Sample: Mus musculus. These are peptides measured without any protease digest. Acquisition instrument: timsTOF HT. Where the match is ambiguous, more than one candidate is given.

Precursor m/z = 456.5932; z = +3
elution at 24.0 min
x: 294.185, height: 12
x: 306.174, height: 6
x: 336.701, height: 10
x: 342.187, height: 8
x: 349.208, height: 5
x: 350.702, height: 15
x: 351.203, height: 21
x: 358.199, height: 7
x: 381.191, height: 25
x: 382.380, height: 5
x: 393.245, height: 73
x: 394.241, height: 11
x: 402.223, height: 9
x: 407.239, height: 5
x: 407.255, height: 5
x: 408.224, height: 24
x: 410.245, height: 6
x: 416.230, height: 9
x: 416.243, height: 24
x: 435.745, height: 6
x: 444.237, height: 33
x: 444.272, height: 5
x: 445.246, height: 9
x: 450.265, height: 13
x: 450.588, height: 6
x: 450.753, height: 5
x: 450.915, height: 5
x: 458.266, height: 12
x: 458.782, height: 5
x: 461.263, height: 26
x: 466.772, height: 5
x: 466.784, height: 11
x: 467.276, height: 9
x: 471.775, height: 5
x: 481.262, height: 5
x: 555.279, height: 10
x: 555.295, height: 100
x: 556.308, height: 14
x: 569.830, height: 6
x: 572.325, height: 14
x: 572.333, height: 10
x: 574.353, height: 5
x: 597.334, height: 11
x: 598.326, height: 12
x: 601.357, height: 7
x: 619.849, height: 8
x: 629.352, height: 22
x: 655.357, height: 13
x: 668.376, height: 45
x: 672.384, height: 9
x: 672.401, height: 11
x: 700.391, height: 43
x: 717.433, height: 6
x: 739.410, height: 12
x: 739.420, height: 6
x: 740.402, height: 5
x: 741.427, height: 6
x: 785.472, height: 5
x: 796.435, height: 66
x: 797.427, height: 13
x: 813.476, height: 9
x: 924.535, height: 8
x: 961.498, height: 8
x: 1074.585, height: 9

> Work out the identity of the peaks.
ion	m/z
y2 +FK	294.185
y3 +G	351.203
y4 +G	408.224
y5 +F	555.295
y6 +I	668.376
y7 +A	739.410
y8 +G	796.435
y9 +K	924.535
b3 +RTW	444.237
b4 +K	572.333
b5 +G	629.352
b6 +A	700.391
b6++	350.702
b7 +I	813.476
b7++	407.239
b10 +FGG	1074.585
y11-H2O++	597.334
b5-H2O++	306.174
b6-NH3++	342.187
b8-H2O++	471.775
a3	416.243
a5	601.357
p-H2O+++	450.588
p-NH3+++	450.915
internal-TWK	416.230

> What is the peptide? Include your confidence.
RTWKGAIFGGFK, confident

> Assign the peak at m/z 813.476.
The peak at m/z 813.476 belongs to b7, i.e. the first 7 residues (RTWKGAI), charge 1+.

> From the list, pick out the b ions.
b3, b4, b5, b6, b7 and b10.